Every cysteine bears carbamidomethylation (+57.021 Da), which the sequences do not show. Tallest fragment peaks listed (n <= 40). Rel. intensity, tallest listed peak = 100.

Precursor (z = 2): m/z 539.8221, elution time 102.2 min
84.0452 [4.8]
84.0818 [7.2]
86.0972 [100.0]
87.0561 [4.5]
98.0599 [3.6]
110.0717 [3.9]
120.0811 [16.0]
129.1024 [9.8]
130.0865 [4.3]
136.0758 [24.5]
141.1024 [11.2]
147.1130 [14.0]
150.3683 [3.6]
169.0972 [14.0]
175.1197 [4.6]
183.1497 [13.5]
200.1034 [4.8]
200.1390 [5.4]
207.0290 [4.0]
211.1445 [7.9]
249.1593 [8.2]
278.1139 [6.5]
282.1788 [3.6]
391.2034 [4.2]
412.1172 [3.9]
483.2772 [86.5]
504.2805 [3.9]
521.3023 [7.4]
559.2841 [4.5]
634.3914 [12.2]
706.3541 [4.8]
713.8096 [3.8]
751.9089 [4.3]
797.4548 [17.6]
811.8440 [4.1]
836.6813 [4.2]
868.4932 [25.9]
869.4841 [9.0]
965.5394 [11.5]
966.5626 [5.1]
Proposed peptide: LPAYLNFIK (90%)
PTMs: none | Theoretical neutral mass: 1077.6223 Da | Error: +6.8 ppm | Bond coverage: 6 of 8 | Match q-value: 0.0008 | Protein match: Protein SQS1 (SQS1, P53866) | Protein's organism: Saccharomyces cerevisiae | Neutral mass: 1077.630 Da | Residues the ladder does not order: N6-I8
Annotation: [(84.0818, "K-NH3 immonium"), (86.0972, "L/I immonium"), (87.0561, "N immonium"), (120.0811, "F immonium"), (129.1024, "y_1-H2O"), (130.0865, "y_1-NH3"), (136.0758, "Y immonium"), (141.1024, "internal PA-CO"), (147.1130, "y_1"), (169.0972, "internal PA"), (183.1497, "a_2"), (211.1445, "b_2"), (282.1788, "b_3"), (483.2772, "y_8(2+)"), (504.2805, "y_4-NH3"), (521.3023, "y_4"), (559.2841, "internal PAYLN"), (634.3914, "y_5"), (706.3541, "internal PAYLNF"), (797.4548, "y_6"), (868.4932, "y_7"), (965.5394, "y_8")]

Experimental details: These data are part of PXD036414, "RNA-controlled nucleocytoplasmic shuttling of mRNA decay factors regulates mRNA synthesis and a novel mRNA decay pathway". Derived from Saccharomyces cerevisiae. FLAG-tagged Xrn1 interactome affinity purified from yeast, separated by SDS-PAGE, in-gel trypsin digestion, LC-MS/MS on Q Exactive. The sample: treatment: anti-FLAG pull-down (bait Xrn1-FLAG); extract: SDS-PAGE in-gel tryptic digest. Digestion protease: trypsin. Precursors were fragmented using HCD; instrument: Q Exactive.